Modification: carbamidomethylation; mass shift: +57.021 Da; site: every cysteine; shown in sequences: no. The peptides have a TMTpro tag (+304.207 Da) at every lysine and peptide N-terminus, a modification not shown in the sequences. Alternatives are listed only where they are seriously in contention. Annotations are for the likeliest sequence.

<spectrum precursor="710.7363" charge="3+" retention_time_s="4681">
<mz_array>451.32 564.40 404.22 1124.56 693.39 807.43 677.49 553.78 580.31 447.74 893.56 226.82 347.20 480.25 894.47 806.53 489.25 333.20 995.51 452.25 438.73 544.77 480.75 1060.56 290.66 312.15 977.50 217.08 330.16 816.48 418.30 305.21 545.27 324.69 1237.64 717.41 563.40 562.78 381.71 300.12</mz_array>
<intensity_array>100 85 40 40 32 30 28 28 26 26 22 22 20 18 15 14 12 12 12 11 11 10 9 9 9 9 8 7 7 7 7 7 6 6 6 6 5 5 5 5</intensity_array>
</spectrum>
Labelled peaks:
451.32 y1 +K
564.40 y2 +I
677.49 y3 +L
806.53 y4 +E
893.56 y5 +S
452.25 b1 +M[Oxidation]
580.31 b2 +Q
693.39 b3 +L
807.43 b4 +N
894.47 b5 +S
995.51 b6 +T
1124.56 b7 +E
1237.64 b8 +I
977.50 b6-H2O
1060.56 b7-CH4SO
217.08 internal SE
312.15 internal EIS-H2O
330.16 internal EIS
305.21 cleaved tag
Best match: M[Oxidation]QLNSTEISELIK (firm, 99%)
Modified residues: oxidation on M1; Molecular formula: C80[13C]14H162N18[15N]4O30S; Theoretical neutral mass: 2129.1899 Da; Explained intensity: 63%; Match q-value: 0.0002; Observed mass: 2129.187 Da

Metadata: Digestion: trypsin. The peptides were measured on Orbitrap Fusion Lumos.